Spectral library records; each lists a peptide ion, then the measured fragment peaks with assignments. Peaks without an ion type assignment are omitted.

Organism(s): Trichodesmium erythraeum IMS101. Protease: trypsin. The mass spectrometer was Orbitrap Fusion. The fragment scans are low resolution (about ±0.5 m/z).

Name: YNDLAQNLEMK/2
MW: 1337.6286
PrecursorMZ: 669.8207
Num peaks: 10
129.1 32 y1-18
147.1 35 y1
278.0 43 b2 or y2
393.1 39 b3
577.2 26 b5
617.2 67 y5-17
618.3 30 y5-17 13C
745.3 29 y6-17
833.3 100 y7
1061.5 32 y9 or b9
Conf.: almost certain

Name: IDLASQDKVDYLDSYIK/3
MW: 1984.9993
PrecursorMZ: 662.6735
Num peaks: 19
136.0 50 immonium Y
147.0 68 y1
201.0 100 a2
229.0 87 b2
243.1 20 y2-17
260.1 40 y2
342.1 37 b3
510.2 53 y4
558.2 42 y9^2+
625.2 27 y5
739.3 20 b13^2+
773.3 22 b14-18^2+
787.8 30 y13^2+
822.8 48 y14^2+
879.3 23 y15^2+
901.3 30 y7
1016.4 63 y8
1017.4 44 y8 13C
1115.4 43 y9
Conf.: almost certain